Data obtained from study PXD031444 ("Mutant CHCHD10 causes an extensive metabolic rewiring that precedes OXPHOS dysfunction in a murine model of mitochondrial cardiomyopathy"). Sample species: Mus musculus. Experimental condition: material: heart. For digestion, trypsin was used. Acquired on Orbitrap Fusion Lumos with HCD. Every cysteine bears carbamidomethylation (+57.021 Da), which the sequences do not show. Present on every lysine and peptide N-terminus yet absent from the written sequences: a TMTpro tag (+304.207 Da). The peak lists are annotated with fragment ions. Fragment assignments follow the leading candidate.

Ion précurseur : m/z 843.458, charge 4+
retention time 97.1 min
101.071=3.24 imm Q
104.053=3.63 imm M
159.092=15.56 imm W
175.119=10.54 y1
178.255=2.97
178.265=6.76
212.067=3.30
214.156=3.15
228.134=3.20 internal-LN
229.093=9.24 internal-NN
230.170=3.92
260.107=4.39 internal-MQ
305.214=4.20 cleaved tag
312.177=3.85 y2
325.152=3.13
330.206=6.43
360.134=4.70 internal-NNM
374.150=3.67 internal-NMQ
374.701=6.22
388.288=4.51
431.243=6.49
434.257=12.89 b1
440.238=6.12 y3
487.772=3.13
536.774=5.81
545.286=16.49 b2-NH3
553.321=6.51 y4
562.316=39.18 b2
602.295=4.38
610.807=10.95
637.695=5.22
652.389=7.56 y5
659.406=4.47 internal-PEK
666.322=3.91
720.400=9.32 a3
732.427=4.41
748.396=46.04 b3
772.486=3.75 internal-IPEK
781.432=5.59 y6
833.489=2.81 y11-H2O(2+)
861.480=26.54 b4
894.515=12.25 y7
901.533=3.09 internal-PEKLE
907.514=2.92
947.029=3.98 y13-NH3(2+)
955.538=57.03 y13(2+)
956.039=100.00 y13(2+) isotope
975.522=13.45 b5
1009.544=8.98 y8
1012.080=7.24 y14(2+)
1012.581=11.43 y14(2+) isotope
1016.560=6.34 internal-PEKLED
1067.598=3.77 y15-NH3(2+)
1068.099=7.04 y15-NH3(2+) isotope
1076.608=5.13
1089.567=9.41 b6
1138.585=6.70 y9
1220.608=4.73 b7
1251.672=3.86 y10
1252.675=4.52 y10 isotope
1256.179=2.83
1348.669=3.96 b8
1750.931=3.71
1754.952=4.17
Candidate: EQWLNNMQIPEKLEDLEVIQHR
Confidence in the match: high
Explained intensity: 83% | Bonds covered: 19 of 21 | Observed mass: 3369.803 Da